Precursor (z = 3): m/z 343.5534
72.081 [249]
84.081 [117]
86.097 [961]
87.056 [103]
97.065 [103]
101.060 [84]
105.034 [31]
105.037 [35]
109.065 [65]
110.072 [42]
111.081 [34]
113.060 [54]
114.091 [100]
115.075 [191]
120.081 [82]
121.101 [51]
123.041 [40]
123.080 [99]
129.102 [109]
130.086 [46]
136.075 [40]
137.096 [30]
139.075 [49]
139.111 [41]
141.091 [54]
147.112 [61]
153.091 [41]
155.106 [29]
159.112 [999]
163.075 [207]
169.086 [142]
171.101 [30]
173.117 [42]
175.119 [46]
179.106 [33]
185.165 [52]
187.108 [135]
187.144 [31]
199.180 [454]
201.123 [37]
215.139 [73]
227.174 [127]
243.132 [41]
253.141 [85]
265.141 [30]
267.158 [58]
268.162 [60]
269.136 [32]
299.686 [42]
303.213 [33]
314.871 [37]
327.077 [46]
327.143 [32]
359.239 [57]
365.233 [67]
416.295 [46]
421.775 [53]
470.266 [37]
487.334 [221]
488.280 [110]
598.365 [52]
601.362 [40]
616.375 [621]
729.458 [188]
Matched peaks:
| m/z | ion |
|---|---|
| 147.112 | y1 +K |
| 303.213 | y2 +R |
| 416.295 | y3 +I |
| 487.334 | y4 +A |
| 616.375 | y5 +E |
| 729.458 | y6 +L |
| 365.233 | y6 2+ |
| 421.775 | y7 2+ +L |
| 187.108 | b2 +SV |
| 129.102 | y1-H2O |
| 130.086 | y1-NH3 |
| 598.365 | y5-H2O |
| 299.686 | y5-H2O 2+ |
| 159.112 | a2 |
| 199.180 | int(LL-CO) |
| 215.139 | int(LE-CO) |
| 227.174 | int(LL) |
| 243.132 | int(LE) |
| 72.081 | imm. V |
| 84.081 | imm. K-NH3 |
| 86.097 | imm. L/I |
Best hit: SVLLEAIRK (99%)
Precursor error: -0.6 ppm | Share of listed intensity explained: 64% | Bond coverage: 7 of 8 | Residues whose order the peaks leave open: S1-V2

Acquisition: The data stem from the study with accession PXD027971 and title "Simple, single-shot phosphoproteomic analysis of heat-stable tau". Organisms in this study: Macaca mulatta and Rattus norvegicus. Conditions of this sample: material: dorsolateral prefrontal cortex; time: 19.5 years of age; age group: aged, low tau phosphorylation; extract: heat-stable fraction, total lysate (unenriched). Digestion protease: trypsin. Note that the instrument was Q Exactive.